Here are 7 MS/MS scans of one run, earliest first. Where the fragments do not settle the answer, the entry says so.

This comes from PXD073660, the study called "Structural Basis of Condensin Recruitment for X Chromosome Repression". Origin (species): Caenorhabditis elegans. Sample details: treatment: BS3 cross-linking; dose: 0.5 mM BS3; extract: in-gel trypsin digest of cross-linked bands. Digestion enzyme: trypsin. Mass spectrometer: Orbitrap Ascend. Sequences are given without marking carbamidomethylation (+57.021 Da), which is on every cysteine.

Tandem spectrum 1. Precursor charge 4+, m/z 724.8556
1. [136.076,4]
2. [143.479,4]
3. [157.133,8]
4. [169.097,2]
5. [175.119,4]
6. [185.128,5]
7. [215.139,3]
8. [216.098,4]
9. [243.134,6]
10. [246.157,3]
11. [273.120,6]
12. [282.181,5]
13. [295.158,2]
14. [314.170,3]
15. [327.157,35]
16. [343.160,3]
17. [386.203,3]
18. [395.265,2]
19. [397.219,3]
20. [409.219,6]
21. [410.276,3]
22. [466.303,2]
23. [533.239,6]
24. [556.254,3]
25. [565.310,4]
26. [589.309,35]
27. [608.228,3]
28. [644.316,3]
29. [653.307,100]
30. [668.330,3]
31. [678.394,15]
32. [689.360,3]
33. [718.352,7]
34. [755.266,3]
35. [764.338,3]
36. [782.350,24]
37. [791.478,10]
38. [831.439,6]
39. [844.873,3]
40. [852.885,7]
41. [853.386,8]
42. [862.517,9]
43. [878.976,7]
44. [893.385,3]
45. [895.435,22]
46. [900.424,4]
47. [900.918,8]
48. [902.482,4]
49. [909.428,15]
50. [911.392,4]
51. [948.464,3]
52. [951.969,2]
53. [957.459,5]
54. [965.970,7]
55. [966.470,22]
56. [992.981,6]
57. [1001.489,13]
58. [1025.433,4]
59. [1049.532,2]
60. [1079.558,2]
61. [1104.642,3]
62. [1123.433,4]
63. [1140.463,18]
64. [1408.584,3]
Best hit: TNGIM[Oxidation]TGGYNDPGNKPALIALEPM[Oxidation]YAR (99%)
Fragment ions:
1. [136.076,4] Imm-Y
2. [143.479,4] n/a
3. [157.133,8] internal AL-CO
4. [169.097,2] internal PA
5. [175.119,4] y_1+
6. [185.128,5] internal AL
7. [215.139,3] internal LE-CO
8. [216.098,4] b_2+
9. [243.134,6] internal LE
10. [246.157,3] y_2+
11. [273.120,6] b_3+
12. [282.181,5] internal PAL
13. [295.158,2] y_5-CH4SO++
14. [314.170,3] internal ALE
15. [327.157,35] y_5++
16. [343.160,3] n/a
17. [386.203,3] b_4+
18. [395.265,2] internal PALI
19. [397.219,3] internal PGNK
20. [409.219,6] y_3+
21. [410.276,3] internal KPAL
22. [466.303,2] internal PALIA
23. [533.239,6] b_5+
24. [556.254,3] y_4+
25. [565.310,4] internal PGNKPA
26. [589.309,35] y_5-CH4SO+
27. [608.228,3] n/a
28. [644.316,3] n/a
29. [653.307,100] y_5+
30. [668.330,3] n/a
31. [678.394,15] n/a
32. [689.360,3] n/a
33. [718.352,7] y_6-CH4SO+
34. [755.266,3] n/a
35. [764.338,3] y_6-H2O+
36. [782.350,24] y_6+
37. [791.478,10] n/a
38. [831.439,6] y_7-CH4SO+
39. [844.873,3] n/a
40. [852.885,7] b_17++
41. [853.386,8] b_17++ 13C
42. [862.517,9] n/a
43. [878.976,7] y_16++
44. [893.385,3] b_9-H2O+
45. [895.435,22] y_7+
46. [900.424,4] b_18-H2O++
47. [900.918,8] b_18-NH3++
48. [902.482,4] n/a
49. [909.428,15] b_18++
50. [911.392,4] b_9+
51. [948.464,3] y_8-H2O+
52. [951.969,2] n/a
53. [957.459,5] b_19-NH3++
54. [965.970,7] b_19++
55. [966.470,22] y_8+
56. [992.981,6] b_20-NH3++
57. [1001.489,13] b_20++
58. [1025.433,4] b_10+
59. [1049.532,2] n/a
60. [1079.558,2] y_9+
61. [1104.642,3] n/a
62. [1123.433,4] b_11-NH3+
63. [1140.463,18] b_11+
64. [1408.584,3] b_14+

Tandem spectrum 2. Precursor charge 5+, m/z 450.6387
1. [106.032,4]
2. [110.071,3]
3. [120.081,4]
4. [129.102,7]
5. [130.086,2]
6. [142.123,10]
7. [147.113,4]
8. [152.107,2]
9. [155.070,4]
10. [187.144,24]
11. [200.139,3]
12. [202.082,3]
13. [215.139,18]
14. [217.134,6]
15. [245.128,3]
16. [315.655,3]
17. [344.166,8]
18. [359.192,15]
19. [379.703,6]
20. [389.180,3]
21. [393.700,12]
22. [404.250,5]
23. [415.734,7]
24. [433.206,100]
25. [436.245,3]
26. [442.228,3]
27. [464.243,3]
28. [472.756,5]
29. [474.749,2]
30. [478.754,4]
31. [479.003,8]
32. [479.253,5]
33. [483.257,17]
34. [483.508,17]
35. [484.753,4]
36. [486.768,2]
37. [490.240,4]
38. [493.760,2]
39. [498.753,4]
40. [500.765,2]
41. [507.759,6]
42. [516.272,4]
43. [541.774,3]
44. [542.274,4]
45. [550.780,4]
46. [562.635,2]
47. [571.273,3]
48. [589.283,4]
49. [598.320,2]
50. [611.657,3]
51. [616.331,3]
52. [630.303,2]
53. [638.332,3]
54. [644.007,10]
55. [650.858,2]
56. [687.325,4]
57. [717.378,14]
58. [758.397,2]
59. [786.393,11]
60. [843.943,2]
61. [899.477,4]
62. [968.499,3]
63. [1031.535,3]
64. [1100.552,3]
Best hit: none found

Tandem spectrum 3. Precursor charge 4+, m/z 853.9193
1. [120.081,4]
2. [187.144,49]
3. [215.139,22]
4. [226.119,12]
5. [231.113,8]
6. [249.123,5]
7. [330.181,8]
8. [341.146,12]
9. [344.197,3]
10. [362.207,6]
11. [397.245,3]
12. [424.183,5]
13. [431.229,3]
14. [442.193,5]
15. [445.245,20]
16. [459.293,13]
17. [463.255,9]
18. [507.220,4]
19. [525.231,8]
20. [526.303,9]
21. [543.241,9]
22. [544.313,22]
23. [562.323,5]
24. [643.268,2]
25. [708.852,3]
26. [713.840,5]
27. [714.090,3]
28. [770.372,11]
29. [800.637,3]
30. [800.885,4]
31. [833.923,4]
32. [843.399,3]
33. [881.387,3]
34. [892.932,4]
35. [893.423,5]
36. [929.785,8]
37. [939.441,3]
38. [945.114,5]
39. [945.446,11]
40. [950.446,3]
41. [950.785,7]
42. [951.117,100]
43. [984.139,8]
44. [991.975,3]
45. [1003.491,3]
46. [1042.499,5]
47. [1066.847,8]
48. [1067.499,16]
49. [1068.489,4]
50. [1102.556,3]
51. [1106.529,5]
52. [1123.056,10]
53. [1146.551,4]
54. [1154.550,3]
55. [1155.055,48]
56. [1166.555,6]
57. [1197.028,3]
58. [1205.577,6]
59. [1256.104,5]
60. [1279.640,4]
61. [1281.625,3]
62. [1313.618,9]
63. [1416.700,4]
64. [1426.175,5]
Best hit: unknown

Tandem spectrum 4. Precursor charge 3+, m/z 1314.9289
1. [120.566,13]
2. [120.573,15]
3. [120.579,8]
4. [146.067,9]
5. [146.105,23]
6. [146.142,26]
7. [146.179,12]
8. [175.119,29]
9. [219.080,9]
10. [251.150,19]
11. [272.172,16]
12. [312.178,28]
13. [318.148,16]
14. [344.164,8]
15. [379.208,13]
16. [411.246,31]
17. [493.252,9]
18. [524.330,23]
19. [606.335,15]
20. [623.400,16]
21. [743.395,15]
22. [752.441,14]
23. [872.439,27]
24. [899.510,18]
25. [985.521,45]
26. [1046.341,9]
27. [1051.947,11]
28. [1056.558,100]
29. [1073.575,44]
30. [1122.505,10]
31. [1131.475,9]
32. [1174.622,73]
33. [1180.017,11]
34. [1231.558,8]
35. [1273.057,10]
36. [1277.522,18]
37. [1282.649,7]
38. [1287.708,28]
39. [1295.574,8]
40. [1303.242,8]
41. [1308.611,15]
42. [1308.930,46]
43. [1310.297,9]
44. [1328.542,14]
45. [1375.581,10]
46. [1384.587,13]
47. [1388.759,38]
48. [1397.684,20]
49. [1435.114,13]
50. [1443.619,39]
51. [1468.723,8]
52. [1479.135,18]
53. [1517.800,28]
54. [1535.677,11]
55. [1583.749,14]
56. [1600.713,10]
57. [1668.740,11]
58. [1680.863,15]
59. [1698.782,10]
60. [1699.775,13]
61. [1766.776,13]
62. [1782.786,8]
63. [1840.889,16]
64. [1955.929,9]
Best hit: no peptide assigned

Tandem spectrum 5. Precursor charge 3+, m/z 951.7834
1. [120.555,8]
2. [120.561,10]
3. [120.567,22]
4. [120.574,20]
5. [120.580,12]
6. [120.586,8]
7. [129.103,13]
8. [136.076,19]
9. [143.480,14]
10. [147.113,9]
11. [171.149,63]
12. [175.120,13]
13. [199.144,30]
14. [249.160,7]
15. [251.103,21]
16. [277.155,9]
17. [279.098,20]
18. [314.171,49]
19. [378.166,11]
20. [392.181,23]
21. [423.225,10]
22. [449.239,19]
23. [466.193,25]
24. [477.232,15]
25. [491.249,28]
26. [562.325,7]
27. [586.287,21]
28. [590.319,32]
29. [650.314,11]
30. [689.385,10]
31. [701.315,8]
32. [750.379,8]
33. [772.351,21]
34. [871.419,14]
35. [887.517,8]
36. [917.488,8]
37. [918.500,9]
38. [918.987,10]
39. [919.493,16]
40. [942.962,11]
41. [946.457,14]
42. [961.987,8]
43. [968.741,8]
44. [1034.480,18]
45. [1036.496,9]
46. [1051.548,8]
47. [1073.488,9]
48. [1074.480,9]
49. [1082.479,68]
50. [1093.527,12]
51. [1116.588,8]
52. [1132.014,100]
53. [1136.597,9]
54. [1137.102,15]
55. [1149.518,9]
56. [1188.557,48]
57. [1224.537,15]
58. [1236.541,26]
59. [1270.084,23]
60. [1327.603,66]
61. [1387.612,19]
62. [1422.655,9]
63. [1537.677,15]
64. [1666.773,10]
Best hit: unassigned

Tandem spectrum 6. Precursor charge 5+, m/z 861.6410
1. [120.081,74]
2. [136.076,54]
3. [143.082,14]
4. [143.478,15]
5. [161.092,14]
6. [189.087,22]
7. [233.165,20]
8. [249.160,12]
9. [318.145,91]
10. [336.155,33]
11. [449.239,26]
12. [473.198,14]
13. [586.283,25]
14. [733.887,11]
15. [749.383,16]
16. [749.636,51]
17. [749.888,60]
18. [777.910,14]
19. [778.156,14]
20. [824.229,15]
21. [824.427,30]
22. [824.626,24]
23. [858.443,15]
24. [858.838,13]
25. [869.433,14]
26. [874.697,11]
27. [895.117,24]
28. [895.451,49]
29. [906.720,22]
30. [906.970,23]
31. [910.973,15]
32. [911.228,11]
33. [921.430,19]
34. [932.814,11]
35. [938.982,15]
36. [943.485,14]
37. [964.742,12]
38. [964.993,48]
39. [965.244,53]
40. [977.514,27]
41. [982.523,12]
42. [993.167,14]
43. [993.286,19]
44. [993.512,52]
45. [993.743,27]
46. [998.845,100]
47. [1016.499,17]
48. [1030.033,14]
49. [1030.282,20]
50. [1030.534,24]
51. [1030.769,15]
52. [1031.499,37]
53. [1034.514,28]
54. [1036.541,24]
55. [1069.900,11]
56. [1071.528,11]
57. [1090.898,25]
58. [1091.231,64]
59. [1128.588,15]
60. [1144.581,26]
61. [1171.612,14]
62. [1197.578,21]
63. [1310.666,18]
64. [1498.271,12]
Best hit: STFLSEQQLYLPTLGIENKPHVAFEM[Oxidation]GLLGNSGM[Oxidation]FFKK (90%)
Fragment ions:
1. [120.081,74] Imm-F
2. [136.076,54] Imm-Y
3. [143.082,14] n/a
4. [143.478,15] n/a
5. [161.092,14] a_2+
6. [189.087,22] b_2+
7. [233.165,20] n/a
8. [249.160,12] n/a
9. [318.145,91] b_3-H2O+
10. [336.155,33] b_3+
11. [449.239,26] b_4+
12. [473.198,14] internal SEQQ
13. [586.283,25] n/a
14. [733.887,11] n/a
15. [749.383,16] n/a
16. [749.636,51] n/a
17. [749.888,60] n/a
18. [777.910,14] n/a
19. [778.156,14] n/a
20. [824.229,15] n/a
21. [824.427,30] n/a
22. [824.626,24] n/a
23. [858.443,15] n/a
24. [858.838,13] n/a
25. [869.433,14] n/a
26. [874.697,11] n/a
27. [895.117,24] y_24+++
28. [895.451,49] y_24+++ 13C
29. [906.720,22] n/a
30. [906.970,23] n/a
31. [910.973,15] n/a
32. [911.228,11] n/a
33. [921.430,19] b_8+
34. [932.814,11] y_25+++
35. [938.982,15] n/a
36. [943.485,14] n/a
37. [964.742,12] n/a
38. [964.993,48] n/a
39. [965.244,53] n/a
40. [977.514,27] n/a
41. [982.523,12] n/a
42. [993.167,14] n/a
43. [993.286,19] n/a
44. [993.512,52] n/a
45. [993.743,27] n/a
46. [998.845,100] y_27+++
47. [1016.499,17] n/a
48. [1030.033,14] n/a
49. [1030.282,20] n/a
50. [1030.534,24] n/a
51. [1030.769,15] n/a
52. [1031.499,37] y_9+
53. [1034.514,28] b_9+
54. [1036.541,24] y_28+++
55. [1069.900,11] n/a
56. [1071.528,11] y_19++
57. [1090.898,25] y_29+++
58. [1091.231,64] y_29+++ 13C
59. [1128.588,15] y_30+++
60. [1144.581,26] y_10+
61. [1171.612,14] n/a
62. [1197.578,21] b_10+
63. [1310.666,18] b_11+
64. [1498.271,12] n/a

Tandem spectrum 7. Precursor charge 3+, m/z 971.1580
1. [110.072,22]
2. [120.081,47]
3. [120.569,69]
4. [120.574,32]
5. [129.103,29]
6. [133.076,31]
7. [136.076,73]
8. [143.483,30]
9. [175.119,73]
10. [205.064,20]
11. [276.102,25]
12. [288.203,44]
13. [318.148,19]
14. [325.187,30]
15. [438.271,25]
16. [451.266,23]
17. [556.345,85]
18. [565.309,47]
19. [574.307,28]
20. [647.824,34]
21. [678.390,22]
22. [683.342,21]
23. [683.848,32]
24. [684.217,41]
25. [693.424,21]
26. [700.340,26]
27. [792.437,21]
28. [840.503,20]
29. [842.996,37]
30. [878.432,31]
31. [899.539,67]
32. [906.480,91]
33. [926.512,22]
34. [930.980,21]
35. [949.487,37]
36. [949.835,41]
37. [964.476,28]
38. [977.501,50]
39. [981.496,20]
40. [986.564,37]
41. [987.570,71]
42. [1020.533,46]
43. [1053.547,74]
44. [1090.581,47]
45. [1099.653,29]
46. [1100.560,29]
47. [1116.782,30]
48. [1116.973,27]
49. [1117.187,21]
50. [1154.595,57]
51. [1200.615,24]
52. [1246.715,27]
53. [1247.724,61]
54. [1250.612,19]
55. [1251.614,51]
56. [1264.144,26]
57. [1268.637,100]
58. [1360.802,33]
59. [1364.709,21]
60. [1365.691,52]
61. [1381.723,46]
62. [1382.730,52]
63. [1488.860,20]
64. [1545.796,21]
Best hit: unassigned